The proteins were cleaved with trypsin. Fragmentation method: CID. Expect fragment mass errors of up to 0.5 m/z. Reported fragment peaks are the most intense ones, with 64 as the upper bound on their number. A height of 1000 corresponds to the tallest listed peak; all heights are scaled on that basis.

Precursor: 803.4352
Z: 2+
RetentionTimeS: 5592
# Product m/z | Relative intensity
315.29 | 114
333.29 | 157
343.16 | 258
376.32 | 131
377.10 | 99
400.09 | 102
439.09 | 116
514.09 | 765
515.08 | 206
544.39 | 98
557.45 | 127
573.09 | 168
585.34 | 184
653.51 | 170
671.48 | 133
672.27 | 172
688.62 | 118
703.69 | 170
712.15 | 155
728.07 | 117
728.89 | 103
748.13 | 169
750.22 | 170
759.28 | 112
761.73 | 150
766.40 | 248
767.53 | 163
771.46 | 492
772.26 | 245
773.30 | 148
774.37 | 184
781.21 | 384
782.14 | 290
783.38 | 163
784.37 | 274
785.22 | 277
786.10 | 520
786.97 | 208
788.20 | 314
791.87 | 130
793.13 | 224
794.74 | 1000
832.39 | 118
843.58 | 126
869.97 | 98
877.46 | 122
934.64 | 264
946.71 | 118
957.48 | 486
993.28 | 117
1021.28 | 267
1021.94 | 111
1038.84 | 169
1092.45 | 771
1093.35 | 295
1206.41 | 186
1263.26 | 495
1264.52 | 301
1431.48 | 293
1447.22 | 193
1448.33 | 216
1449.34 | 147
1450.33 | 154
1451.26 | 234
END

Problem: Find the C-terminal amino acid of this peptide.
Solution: Arginine [R].

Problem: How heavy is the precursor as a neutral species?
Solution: Neutral mass: 1604.856 Da; formula: (m/z − 1.00728) × 2.

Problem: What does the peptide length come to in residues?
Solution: Residues: 12.

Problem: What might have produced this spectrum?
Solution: {"[+229.1629]-LGNPYC[+57.0215]SPTLVR": "99%"}

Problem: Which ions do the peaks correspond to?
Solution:
343.16: b1
400.09: b2
514.09: b3
515.08: b3+i
585.34: y5
672.27: y6
774.37: b5
832.39: y7
1021.28: b7
1092.45: y9
1093.35: y9+i
1206.41: y10
1263.26: y11
1431.48: b11

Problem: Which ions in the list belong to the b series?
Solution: b1, b2, b3, b5, b7 and b11.